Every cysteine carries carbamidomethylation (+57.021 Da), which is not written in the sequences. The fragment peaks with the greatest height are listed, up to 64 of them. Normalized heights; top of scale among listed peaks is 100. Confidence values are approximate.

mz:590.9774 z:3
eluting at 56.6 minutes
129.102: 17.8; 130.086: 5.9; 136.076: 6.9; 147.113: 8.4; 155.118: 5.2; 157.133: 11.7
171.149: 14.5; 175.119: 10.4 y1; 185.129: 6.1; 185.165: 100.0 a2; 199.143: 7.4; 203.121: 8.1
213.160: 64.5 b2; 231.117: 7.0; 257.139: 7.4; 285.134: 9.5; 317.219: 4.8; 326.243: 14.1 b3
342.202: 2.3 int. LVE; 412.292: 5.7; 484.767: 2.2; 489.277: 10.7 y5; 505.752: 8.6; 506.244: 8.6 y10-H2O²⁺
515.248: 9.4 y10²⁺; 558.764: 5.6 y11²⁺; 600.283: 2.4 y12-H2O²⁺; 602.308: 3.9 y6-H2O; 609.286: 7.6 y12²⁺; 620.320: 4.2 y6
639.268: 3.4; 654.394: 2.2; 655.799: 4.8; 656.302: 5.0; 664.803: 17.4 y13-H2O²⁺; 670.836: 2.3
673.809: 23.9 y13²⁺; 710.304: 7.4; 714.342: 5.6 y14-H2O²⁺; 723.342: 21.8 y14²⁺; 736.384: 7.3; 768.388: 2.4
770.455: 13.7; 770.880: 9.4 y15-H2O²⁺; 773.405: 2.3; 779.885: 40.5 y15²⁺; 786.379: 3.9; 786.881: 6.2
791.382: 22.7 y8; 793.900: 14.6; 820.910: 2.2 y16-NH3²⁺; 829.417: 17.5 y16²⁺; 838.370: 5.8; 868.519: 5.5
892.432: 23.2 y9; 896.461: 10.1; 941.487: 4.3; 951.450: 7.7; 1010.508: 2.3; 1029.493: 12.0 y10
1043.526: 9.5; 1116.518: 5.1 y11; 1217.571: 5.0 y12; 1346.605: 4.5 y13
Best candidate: IVLVETSHTGNMGSVAR
Reliability: 0.99
Elemental formula: C74H127N23O25S; Mass error: +0.5 ppm; Matched intensity: 64%; Bond coverage: 12 of 16; Protein match: tRNA (cytidine/uridine-2'-O-)-methyltransferase TrmJ (trmJ, Q8XA83); Protein positions: 7-23; Observed mass: 1769.910 Da

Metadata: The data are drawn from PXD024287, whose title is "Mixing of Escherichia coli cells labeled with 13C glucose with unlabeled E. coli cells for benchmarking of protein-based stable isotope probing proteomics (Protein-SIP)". Taxonomy: Escherichia coli. Cleaved with trypsin. Instrument: Q Exactive Plus; fragmentation: HCD.